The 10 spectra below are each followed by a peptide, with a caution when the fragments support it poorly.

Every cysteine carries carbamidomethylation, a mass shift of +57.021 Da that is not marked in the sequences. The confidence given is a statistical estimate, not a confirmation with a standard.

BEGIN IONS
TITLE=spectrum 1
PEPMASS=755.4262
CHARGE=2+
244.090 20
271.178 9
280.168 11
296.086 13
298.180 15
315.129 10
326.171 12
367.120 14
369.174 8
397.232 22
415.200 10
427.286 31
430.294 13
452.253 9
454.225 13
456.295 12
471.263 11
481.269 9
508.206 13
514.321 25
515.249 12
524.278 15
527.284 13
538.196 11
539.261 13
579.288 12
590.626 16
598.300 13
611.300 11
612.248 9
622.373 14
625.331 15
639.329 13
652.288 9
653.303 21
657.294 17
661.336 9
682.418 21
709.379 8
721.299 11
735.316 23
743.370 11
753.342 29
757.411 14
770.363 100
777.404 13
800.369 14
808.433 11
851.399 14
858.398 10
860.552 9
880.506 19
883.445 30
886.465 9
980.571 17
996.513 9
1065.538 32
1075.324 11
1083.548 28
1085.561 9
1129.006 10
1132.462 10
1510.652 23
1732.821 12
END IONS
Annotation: 427.286 -> y4, 514.321 -> y5, 244.090 -> b2, 315.129 -> b3, 657.294 -> b6, 770.363 -> b7, 883.445 -> b8, 996.513 -> b9, 1083.548 -> b10, 753.342 -> b7-NH3, 1065.538 -> b10-H2O
Putative peptide: DQAVENILLSPLVV, 99%
Calculated mass: 1508.8450 Da; Mass error: -4.7 ppm; Bonds covered: 7 of 13; Protein: Serpin H1 (Serpinh1, P19324); Measured neutral mass: 1508.838 Da

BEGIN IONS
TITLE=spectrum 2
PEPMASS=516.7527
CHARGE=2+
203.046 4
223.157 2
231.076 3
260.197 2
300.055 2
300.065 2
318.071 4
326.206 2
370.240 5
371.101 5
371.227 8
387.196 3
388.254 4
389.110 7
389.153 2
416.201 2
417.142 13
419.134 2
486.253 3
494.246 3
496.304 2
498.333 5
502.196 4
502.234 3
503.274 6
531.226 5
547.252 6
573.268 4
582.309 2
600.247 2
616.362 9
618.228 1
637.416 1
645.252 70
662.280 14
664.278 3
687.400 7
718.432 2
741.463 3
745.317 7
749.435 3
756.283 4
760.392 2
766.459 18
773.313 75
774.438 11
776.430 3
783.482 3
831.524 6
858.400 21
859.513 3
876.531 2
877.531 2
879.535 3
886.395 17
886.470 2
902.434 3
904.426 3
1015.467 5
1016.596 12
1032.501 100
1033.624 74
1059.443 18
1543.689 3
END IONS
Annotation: 260.197 -> y2, 388.254 -> y3, 503.274 -> y4, 616.362 -> y5, 687.400 -> y6, 774.438 -> y7, 417.142 -> b4, 645.252 -> b6, 773.313 -> b7, 886.395 -> b8, 370.240 -> y3-H2O, 371.227 -> y3-NH3, 486.253 -> y4-NH3, 756.283 -> b7-NH3, 231.076 -> a2, 745.317 -> a7, 858.400 -> a8, 1032.501 -> precursor
Putative peptide: M(+15.99)E(-18.01)SALDQLK, 85%; or another sequence or form, 15%
Calculated mass: 1031.4957 Da; Mass error: -4.7 ppm; Bonds covered: 7 of 8; Protein: Transaldolase (Taldo1, Q93092); Measured neutral mass: 1031.491 Da

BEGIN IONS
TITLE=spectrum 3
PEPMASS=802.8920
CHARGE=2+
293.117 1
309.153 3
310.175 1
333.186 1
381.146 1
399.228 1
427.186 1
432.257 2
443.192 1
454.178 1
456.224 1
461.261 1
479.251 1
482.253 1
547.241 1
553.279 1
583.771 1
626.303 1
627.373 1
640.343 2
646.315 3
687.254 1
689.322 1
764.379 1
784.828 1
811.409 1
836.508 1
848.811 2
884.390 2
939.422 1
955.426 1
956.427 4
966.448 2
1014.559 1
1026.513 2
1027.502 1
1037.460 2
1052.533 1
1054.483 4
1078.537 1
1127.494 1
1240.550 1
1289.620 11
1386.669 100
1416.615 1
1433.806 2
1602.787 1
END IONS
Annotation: 333.186 -> y2, 432.257 -> y3, 1078.537 -> y9, 1289.620 -> y11, 1386.669 -> y12, 640.343 -> b6, 955.426 -> b9-H2O, 956.427 -> b9-NH3, 309.153 -> int PPN
Putative peptide: FAPPNISDMEAVWK, 85%; or another sequence or form, 15%
Calculated mass: 1603.7705 Da; Mass error: -0.6 ppm; Bonds covered: 6 of 13; Protein: Vesicle-associated membrane protein-associated protein A (Vapa, Q9WV55); Measured neutral mass: 1603.769 Da

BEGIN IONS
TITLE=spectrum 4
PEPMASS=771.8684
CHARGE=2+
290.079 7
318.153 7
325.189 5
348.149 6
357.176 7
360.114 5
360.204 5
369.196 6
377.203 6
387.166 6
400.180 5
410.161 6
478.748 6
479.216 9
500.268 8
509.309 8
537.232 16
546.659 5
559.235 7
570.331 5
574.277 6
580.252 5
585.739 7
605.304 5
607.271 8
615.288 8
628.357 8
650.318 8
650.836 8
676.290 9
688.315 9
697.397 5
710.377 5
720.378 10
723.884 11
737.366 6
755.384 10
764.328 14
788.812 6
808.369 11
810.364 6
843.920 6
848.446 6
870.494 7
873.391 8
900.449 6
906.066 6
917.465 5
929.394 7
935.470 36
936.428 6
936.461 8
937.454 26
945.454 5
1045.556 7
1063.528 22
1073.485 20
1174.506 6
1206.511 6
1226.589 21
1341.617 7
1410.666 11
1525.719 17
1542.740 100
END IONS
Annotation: 377.203 -> y3, 720.378 -> y6, 935.470 -> y8, 1063.528 -> y9, 1226.589 -> y10, 479.216 -> b4, 607.271 -> b5, 917.465 -> y8-H2O, 676.290 -> b6-H2O
Putative peptide: ESVYQSQTEIETK isolated at M+1, 99%
Calculated mass: 1540.7257 Da; Bonds covered: 5 of 12; Protein: Sperm-associated antigen 17 (Spag17, Q5S003); Measured neutral mass: 1541.722 Da (M+1 peak)

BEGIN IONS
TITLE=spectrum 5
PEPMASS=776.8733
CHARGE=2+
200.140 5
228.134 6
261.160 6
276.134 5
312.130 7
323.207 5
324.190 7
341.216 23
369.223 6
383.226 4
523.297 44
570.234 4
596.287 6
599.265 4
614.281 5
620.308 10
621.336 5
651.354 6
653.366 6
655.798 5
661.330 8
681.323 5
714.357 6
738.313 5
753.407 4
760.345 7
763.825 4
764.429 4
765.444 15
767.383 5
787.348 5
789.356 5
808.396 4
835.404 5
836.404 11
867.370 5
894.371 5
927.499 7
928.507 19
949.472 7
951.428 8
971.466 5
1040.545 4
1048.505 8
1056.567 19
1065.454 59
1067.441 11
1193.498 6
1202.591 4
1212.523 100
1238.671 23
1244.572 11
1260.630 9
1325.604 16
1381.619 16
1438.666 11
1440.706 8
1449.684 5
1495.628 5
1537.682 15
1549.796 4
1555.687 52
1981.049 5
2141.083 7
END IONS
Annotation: 620.308 -> y5, 835.404 -> y7, 1065.454 -> y9, 1212.523 -> y10, 1325.604 -> y11, 1438.666 -> y12, 228.134 -> b2, 341.216 -> b3, 323.207 -> b3-H2O, 324.190 -> b3-NH3, 200.140 -> a2
Putative peptide: NLLFN(+0.98)DNTECLAK, 90%; or NLLFNDN(+0.98)TECLAK, 5%
Calculated mass: 1551.7239 Da; Mass error: +5.2 ppm; Bonds covered: 6 of 12; Protein: Lactotransferrin (Ltf, P08071); Measured neutral mass: 1551.732 Da

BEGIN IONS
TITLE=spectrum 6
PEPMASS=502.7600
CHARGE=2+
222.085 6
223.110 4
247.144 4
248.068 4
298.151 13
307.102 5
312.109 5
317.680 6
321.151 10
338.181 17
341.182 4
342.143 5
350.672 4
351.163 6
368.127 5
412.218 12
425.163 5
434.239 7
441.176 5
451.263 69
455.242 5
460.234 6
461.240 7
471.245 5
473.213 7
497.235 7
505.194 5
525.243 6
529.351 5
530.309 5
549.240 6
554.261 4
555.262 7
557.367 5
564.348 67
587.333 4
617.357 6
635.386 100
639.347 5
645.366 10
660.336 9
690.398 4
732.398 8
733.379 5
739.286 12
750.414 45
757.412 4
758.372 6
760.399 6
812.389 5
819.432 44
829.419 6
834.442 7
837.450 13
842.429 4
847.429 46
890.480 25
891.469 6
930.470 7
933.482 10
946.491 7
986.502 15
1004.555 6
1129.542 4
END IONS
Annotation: 338.181 -> y2, 451.263 -> y3, 564.348 -> y4, 635.386 -> y5, 750.414 -> y6, 819.432 -> y7, 890.480 -> y8, 441.176 -> b6, 554.261 -> b7, 321.151 -> y2-NH3, 434.239 -> y3-NH3, 732.398 -> y6-H2O, 733.379 -> y6-NH3, 930.470 -> y9-NH3, 812.389 -> b9-H2O
Putative peptide: GGAS(-18.01)DALLYR, 85%; or another sequence or form, 15%
Calculated mass: 1003.5087 Da; Mass error: -3.2 ppm; Bonds covered: 7 of 9; Protein: Cytochrome c oxidase subunit 7A2, mitochondrial (Cox7a2, P48771); Measured neutral mass: 1003.505 Da

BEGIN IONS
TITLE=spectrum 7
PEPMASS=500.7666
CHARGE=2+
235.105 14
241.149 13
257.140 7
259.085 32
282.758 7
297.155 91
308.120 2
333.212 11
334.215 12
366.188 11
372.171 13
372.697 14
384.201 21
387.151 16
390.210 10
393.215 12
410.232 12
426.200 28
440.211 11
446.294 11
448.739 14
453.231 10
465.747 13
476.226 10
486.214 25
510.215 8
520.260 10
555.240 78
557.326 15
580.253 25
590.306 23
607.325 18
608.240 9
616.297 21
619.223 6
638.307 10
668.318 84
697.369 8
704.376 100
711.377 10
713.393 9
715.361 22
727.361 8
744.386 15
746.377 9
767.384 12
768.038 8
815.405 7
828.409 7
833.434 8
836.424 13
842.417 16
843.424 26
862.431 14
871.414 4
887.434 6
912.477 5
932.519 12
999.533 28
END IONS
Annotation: 333.212 -> y3, 446.294 -> y4, 704.376 -> y6, 297.155 -> b3, 426.200 -> b4, 555.240 -> b5, 668.318 -> b6, 767.384 -> b7, 557.326 -> y5-H2O, 815.405 -> y7-NH3, 836.424 -> b8-H2O, 372.171 -> int EEI, 387.151 -> int QEE, 486.214 -> int VQEE
Putative peptide: S(-18.01)VQEEIVSK, 90%
Calculated mass: 999.5237 Da; Mass error: -5.0 ppm; Bonds covered: 5 of 8; Measured neutral mass: 999.519 Da

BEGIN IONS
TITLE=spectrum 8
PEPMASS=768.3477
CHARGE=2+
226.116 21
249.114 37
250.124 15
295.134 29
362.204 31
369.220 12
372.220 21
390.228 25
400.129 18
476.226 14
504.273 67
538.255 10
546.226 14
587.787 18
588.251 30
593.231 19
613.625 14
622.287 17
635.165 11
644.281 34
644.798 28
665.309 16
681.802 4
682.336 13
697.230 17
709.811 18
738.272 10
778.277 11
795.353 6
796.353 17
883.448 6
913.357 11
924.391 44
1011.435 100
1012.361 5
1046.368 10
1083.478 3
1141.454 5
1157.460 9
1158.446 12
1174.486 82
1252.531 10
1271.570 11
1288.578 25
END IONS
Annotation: 390.228 -> y3, 504.273 -> y4, 795.353 -> y6, 924.391 -> y7, 1011.435 -> y8, 1174.486 -> y9, 644.281 -> y10++, 362.204 -> b3, 372.220 -> y3-H2O, 1157.460 -> y9-NH3
Putative peptide: TFLYSEMCNKN(+0.98)K, 65%; or TFLYSEMCN(+0.98)KNK, 20%
Protein: A-kinase anchor protein 4 (Akap4, Q60662); Measured neutral mass: 1534.681 Da

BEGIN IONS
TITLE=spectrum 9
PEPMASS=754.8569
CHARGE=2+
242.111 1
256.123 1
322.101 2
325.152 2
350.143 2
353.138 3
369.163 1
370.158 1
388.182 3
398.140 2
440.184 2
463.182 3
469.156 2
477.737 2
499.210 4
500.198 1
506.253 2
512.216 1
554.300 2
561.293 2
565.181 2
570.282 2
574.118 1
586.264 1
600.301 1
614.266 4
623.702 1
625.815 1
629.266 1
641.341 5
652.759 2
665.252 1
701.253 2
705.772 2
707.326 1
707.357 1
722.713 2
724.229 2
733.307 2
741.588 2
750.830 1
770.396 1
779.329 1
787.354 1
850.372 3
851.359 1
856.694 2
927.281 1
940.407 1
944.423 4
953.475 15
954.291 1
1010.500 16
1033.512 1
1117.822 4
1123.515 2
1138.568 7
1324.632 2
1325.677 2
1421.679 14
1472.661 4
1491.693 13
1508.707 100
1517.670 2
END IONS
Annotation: 554.300 -> y6, 641.341 -> y7, 953.475 -> y11, 1010.500 -> y12, 1138.568 -> y13, 1324.632 -> y15, 1421.679 -> y16, 242.111 -> b3, 499.210 -> b5, 779.329 -> b9-H2O, 850.372 -> b10-H2O, 851.359 -> b10-NH3, 1508.707 -> precursor
Putative peptide: SPGEQGPSGASGPAGPR, 99%
Calculated mass: 1507.7015 Da; Mass error: -1.5 ppm; Bonds covered: 8 of 16; Protein: Collagen alpha-1(I) chain (Col1a1, P11087); Measured neutral mass: 1507.699 Da

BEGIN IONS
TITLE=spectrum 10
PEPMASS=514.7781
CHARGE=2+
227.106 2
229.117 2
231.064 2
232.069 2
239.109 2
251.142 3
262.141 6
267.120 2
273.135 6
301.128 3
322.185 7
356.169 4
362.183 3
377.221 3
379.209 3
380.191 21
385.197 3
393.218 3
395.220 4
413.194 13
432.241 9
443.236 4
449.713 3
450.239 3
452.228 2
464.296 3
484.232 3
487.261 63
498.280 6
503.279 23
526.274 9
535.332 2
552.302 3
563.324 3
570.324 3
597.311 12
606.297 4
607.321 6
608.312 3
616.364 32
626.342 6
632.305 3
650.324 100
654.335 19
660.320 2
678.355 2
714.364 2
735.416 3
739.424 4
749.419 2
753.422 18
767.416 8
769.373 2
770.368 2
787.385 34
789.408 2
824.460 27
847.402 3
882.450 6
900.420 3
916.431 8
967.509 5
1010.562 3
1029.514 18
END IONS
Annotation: 262.141 -> y2, 432.241 -> y4, 503.279 -> y5, 616.364 -> y6, 753.422 -> y7, 377.221 -> y7++, 824.460 -> y8, 413.194 -> b4, 526.274 -> b5, 597.311 -> b6, 654.335 -> b7, 767.416 -> b8, 882.450 -> b9, 735.416 -> y7-H2O, 749.419 -> b8-H2O, 385.197 -> a4, 498.280 -> a5, 626.342 -> a7, 739.424 -> a8, 322.185 -> int AHL, 356.169 -> int FAH, 379.209 -> int HLAG
Putative peptide: GFAHLAGLDK, 99%
Calculated mass: 1027.5451 Da; Mass error: -3.3 ppm; Bonds covered: 8 of 9; Protein: NADH dehydrogenase [ubiquinone] iron-sulfur protein 2, mitochondrial (Ndufs2, Q91WD5); Measured neutral mass: 1027.542 Da

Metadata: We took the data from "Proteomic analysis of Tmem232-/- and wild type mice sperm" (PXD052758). Sample: Mus musculus. Enzyme: trypsin. MS/MS acquired on timsTOF Pro. Charge deconvolution was applied to those fragments whose charge was readable.